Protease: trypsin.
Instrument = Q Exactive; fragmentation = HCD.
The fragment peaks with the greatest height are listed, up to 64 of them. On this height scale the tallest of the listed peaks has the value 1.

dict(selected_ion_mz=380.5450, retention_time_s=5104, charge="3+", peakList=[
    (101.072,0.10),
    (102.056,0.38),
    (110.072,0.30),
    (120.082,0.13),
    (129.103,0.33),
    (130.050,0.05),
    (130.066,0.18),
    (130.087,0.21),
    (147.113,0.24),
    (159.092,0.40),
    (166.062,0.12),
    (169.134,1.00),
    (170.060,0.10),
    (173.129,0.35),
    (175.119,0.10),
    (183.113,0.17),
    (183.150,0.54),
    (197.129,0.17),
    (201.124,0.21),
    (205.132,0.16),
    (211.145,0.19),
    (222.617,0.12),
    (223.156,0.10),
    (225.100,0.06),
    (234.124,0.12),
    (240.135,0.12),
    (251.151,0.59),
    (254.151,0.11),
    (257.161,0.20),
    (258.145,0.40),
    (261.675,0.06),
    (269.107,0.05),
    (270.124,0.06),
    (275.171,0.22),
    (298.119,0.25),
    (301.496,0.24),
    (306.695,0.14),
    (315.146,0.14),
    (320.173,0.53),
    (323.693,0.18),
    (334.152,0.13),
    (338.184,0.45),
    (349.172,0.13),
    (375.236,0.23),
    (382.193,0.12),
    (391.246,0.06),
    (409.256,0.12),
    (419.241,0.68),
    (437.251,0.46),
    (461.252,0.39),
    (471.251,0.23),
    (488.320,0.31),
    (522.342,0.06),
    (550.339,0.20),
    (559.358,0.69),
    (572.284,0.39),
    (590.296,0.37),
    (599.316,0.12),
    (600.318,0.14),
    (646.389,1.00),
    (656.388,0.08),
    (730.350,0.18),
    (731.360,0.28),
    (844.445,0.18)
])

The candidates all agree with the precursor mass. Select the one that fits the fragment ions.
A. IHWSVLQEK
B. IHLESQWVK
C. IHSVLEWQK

C, peptide IHSVLEWQK. In terms of matched b and y ions, the counts are 2 for A, 2 for B and 8 for C.

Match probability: 0.99
Labelled peaks: immonium Q = 101.072 | immonium E = 102.056 | immonium H = 110.072 | y1-H2O = 129.103 | y1-NH3 = 130.087 | y1 = 147.113 | immonium W = 159.092 | y3-NH3++ = 222.617 | a2 = 223.156 | b2 = 251.151 | y2-H2O = 257.161 | y2-NH3 = 258.145 | y2 = 275.171 | b3-H2O = 320.173 | b3 = 338.184 | a4 = 409.256 | b4-H2O = 419.241 | b4 = 437.251 | y3 = 461.252 | a5 = 522.342 | b5 = 550.339 | y4-H2O = 572.284 | y4 = 590.296